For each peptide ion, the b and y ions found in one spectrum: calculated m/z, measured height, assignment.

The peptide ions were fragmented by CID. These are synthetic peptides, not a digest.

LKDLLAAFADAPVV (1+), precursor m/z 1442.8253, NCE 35
470.297 1 b4+
500.271 1 y5+
571.309 1 y6+
583.381 2 b5+
654.419 5 b6+
718.377 1 y7+
725.456 8 b7+
789.414 1 y8+
860.451 1 y9+
872.524 12 b8+
943.561 15 b9+
1058.588 28 b10+
1086.619 1 y11+
1129.625 100 b11+
1226.678 1 b12+
1325.746 25 b13+

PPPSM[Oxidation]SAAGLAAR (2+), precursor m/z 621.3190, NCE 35
175.119 1 y1+
195.113 1 b2+
246.156 1 y2+
292.166 1 b3+
317.193 1 y3+
358.706 1 y8++
379.198 1 b4+
430.277 1 y4+
432.224 1 y9++
475.740 1 y10++
487.299 3 y5+
524.266 30 y11++
526.233 1 b5+
558.336 4 y6+
572.793 100 y12++
629.373 2 y7+
684.302 1 b7+
716.405 5 y8+
755.339 1 b8+
812.361 1 b9+
863.440 2 y9+
925.445 1 b10+
950.472 2 y10+
996.482 1 b11+
1047.525 17 y11+
1067.519 1 b12+
1144.578 1 y12+

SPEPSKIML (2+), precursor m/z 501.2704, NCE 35
185.092 16 b2+
263.142 16 y2+
296.180 11 y5++
314.135 37 b3+
344.707 2 y6++
370.203 5 b7++
376.226 6 y3+
409.228 3 y7++
435.723 45 b8++
457.754 25 y8++
504.321 1 y4+
591.353 4 y5+
626.314 7 b6+
688.406 100 y6+
739.398 28 b7+
817.449 13 y7+
870.439 38 b8+
914.502 1 y8+

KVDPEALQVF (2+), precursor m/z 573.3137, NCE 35
166.086 4 y1+
228.171 2 b2+
265.155 12 y2+
285.150 1 b5++
343.198 9 b3+
377.211 3 b7++
393.213 12 y3+
440.250 1 b4+
441.240 8 b8++
490.774 100 b9++
506.297 8 y4+
569.293 1 b5+
640.330 9 b6+
706.377 1 y6+
753.414 27 b7+
803.430 9 y7+
881.473 38 b8+
918.457 3 y8+
980.541 28 b9+
1017.525 1 y9+

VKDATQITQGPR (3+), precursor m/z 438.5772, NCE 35
136.589 1 y2++
165.100 1 y3++
175.119 2 y1+
207.621 1 b4++
228.171 7 b2+
229.130 6 y4++
258.145 1 b5++
272.172 9 y2+
279.653 31 y5++
322.174 23 b6++
329.193 72 y3+
336.195 17 y6++
343.198 3 b3+
378.716 38 b7++
400.225 7 y7++
414.235 3 b4+
429.240 51 b8++
450.749 3 y8++
457.252 86 y4+
486.267 1 y9++
493.269 33 b9++
515.282 7 b5+
521.780 7 b10++
543.781 7 y10++
558.299 100 y5+
570.306 2 b11++
607.828 3 y11++
643.341 33 b6+
671.383 24 y6+
756.425 18 b7+
799.442 1 y7+
857.473 6 b8+
985.531 1 b9+

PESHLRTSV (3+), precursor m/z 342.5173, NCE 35
118.086 11 y1+
205.118 8 y2+
226.100 56 b4++
227.103 15 b2+
282.642 8 b5++
288.179 13 y5++
306.166 5 y3+
314.135 6 b3+
356.709 19 y6++
360.693 24 b6++
400.225 46 y7++
411.217 15 b7++
451.194 30 b4+
454.733 100 b8++
462.267 46 y4+
464.746 86 y8++
564.278 1 b5+
575.351 58 y5+
712.410 1 y6+
720.379 1 b6+

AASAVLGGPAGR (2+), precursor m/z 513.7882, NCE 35
175.119 4 y1+
230.114 2 b3+
232.140 6 y2+
301.151 6 b4+
303.178 1 y3+
314.182 1 y7++
363.716 1 y8++
399.235 1 y9++
400.219 83 b5+
400.230 83 y4+
442.751 17 y10++
457.252 76 y5+
478.270 2 y11++
570.325 53 b7+
627.346 100 b8+
627.357 100 y7+
724.399 1 b9+
726.426 16 y8+
795.436 7 b10+
797.463 4 y9+
852.457 2 b11+
884.495 2 y10+

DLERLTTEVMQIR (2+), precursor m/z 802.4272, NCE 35
229.118 1 b2+
288.203 1 y2+
358.161 1 b3+
388.210 1 y6++
415.224 1 b7++
416.262 1 y3+
438.734 1 y7++
479.746 1 b8++
489.258 1 y8++
514.262 3 b4+
529.280 1 b9++
545.800 1 y9++
547.302 3 y4+
594.800 1 b10++
623.850 15 y10++
627.346 1 b5+
646.370 11 y5+
658.829 1 b11++
688.372 3 y11++
715.371 1 b12++
728.394 2 b6+
744.914 100 y12++
775.413 4 y6+
829.441 1 b7+
876.461 6 y7+
958.484 10 b8+
977.508 11 y8+
1057.552 6 b9+
1090.593 11 y9+
1188.593 4 b10+
1316.651 5 b11+
1375.736 1 y11+
1429.736 4 b12+

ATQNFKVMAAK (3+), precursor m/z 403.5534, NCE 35
145.097 4 y3++
147.113 2 y1+
173.092 8 b2+
210.617 1 y4++
218.150 1 y2+
260.152 2 y5++
289.187 2 y3+
301.151 1 b3+
324.199 1 y6++
395.216 2 b7++
397.733 6 y7++
415.194 1 b4+
420.228 3 y4+
454.755 9 y8++
496.255 1 b9++
518.784 100 y9++
519.296 100 y5+
531.774 2 b10++
562.262 1 b5+
569.308 31 y10++
647.391 1 y6+
690.357 1 b6+
789.425 1 b7+
794.459 1 y7+
908.502 1 y8+
920.466 1 b8+
991.503 1 b9+
1036.561 1 y9+